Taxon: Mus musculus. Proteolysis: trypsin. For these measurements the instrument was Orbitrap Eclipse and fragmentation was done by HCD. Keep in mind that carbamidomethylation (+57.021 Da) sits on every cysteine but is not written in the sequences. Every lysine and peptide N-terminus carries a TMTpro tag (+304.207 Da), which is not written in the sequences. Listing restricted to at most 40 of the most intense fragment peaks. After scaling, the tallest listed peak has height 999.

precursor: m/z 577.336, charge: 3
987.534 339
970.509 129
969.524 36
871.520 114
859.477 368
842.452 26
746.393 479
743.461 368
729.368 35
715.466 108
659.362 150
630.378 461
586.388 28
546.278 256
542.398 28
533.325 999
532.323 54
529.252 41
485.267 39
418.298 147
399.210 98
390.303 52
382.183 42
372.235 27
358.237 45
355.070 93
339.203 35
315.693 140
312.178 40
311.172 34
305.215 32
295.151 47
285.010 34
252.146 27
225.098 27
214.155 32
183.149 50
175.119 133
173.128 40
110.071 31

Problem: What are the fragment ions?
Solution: 175.119 -> y1, 312.178 -> y2, 399.210 -> y3, 546.278 -> y4, 659.362 -> y5, 746.393 -> y6, 859.477 -> y7, 987.534 -> y8, 418.298 -> b1, 533.325 -> b2, 630.378 -> b3, 743.461 -> b4, 871.520 -> b5, 295.151 -> y2-NH3, 382.183 -> y3-NH3, 529.252 -> y4-NH3, 729.368 -> y6-NH3, 842.452 -> y7-NH3, 969.524 -> y8-H2O, 970.509 -> y8-NH3, 485.267 -> y8-H2O²⁺, 390.303 -> a1, 715.466 -> a4, 225.098 -> internal SH, 339.203 -> internal PIQ, 110.071 -> imm. H, 305.215 -> cleaved tag

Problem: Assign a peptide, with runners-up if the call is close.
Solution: LDPIQLSIFSHR (0.99)

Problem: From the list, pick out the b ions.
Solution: b1, b2, b3, b4 and b5.